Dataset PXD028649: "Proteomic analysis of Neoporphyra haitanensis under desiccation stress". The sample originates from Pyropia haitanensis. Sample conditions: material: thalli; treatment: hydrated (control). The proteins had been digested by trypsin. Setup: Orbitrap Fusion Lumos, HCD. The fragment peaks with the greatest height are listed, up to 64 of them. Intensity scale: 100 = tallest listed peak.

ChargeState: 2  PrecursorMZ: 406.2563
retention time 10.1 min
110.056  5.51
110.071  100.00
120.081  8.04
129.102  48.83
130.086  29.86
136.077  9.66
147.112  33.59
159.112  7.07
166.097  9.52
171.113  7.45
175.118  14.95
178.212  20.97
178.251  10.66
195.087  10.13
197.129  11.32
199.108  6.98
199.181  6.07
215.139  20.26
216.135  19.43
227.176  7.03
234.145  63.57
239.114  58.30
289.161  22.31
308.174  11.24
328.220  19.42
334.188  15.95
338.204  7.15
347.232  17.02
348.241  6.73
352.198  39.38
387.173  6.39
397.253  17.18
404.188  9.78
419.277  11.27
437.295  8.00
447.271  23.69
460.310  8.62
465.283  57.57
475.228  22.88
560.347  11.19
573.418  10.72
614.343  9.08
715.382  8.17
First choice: HTIIISK
How sure: near certain, 98%
Also possible: nothing close
PTMs: none; Elemental formula: C37H66N10O10; Error: +2.1 ppm; From protein: Uncharacterized protein (I4F81_010996, A0ACC3CEI2); Protein positions: 97-103
Matched peaks: H immonium (110.071), y1-H2O (129.102), y1-NH3 (130.086), y1 (147.112), internal TI-H2O (197.129), internal II-CO (199.181), internal TI (215.139), y2-H2O (216.135), internal II (227.176), y2 (234.145), b2 (239.114), b3-H2O (334.188), y3 (347.232), b3 (352.198), p-H2O++ (397.253), b4-H2O (447.271), y4 (460.310), b4 (465.283)